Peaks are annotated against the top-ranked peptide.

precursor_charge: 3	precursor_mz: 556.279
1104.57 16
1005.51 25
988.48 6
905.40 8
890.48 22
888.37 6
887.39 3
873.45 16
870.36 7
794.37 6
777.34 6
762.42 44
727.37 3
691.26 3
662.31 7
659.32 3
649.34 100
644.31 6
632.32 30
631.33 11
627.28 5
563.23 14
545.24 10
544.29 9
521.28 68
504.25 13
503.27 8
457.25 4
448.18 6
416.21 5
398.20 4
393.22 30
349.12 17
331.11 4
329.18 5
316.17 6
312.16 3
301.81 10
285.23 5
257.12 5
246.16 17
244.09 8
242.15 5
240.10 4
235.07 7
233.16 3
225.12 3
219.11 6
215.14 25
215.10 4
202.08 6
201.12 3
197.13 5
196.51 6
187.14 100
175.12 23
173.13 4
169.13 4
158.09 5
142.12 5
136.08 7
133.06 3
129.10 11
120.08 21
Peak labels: {"175.12": "y1 +R", "246.16": "y2 +A", "393.22": "y3 +F", "521.28": "y4 +Q", "649.34": "y5 +Q", "762.42": "y6 +L", "890.48": "y7 +Q", "1005.51": "y8 +D", "1104.57": "y9 +V", "215.14": "b2 +TI", "329.18": "b3 +N", "416.21": "b4 +S", "662.31": "b6 +M[+15.9949]V", "777.34": "b7 +D", "905.40": "b8 +Q", "158.09": "y1-NH3", "503.27": "y4-H2O", "504.25": "y4-NH3", "632.32": "y5-NH3", "873.45": "y7-NH3", "988.48": "y8-NH3", "197.13": "b2-H2O", "312.16": "b3-NH3", "398.20": "b4-H2O", "545.24": "b5-H2O", "644.31": "b6-H2O", "887.39": "b8-H2O", "888.37": "b8-NH3", "187.14": "a2", "202.08": "int NS", "215.10": "int VD", "219.11": "int FA", "235.07": "int SM[+15.9949]", "242.15": "int QL", "244.09": "int DQ", "257.12": "int QQ", "331.11": "int NSM[+15.9949]-H2O", "349.12": "int NSM[+15.9949]", "448.18": "int NSM[+15.9949]V", "120.08": "immonium F"}
Peptide candidates:
- TINSM[+15.9949]VDQLQQFAR	99%
Mods: oxidation on M5
Chemical formula: C70H115N21O24S
Monoisotopic mass: 1665.8145 Da
Share of listed intensity explained: 84%
Order not shown by the fragments: T1-I2

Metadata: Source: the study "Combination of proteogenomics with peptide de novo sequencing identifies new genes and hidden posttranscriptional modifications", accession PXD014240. Sampled organism(s): Sordaria macrospora. The sample: strain: R19027 (wild type); genotype: wild type; genome: PRJNA391581; material: mycelium; time: 7 days; medium: BMM liquid medium; method: trypsin digestion, pH 8. Digestion: trypsin.